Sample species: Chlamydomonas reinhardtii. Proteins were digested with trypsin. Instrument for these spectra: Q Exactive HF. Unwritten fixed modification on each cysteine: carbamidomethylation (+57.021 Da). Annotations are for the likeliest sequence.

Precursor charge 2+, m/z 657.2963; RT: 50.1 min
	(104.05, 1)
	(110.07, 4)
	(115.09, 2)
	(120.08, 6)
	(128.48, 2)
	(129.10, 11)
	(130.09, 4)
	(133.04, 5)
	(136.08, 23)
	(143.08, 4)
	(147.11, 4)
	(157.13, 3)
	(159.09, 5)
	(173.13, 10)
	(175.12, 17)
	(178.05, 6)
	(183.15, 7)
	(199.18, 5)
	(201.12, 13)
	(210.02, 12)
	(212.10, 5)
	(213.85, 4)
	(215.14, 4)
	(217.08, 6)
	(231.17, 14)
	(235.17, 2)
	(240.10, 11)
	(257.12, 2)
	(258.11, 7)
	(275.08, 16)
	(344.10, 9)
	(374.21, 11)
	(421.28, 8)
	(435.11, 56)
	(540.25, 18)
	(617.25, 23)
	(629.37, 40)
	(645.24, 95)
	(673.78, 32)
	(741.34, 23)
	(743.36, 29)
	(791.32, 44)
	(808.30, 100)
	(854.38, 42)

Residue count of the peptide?
Its length is 11 residues.

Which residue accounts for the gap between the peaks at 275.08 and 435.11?
The distance between the peaks is 160.03, which fits the residue mass of cysteine (C) with carbamidomethylation, 160.03.

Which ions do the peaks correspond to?
  808.30 b6
  645.24 b5
  435.11 b3
  617.25 a5
  136.08 immonium Y
  275.08 b2
  231.17 y2
  201.12 SL internal
  374.21 PLY internal
  173.13 SL-CO internal
  133.04 immonium C(cam)

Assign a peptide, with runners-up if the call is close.
NCCPLYTSSLV
Probability correct: 95%
Runners-up: nothing close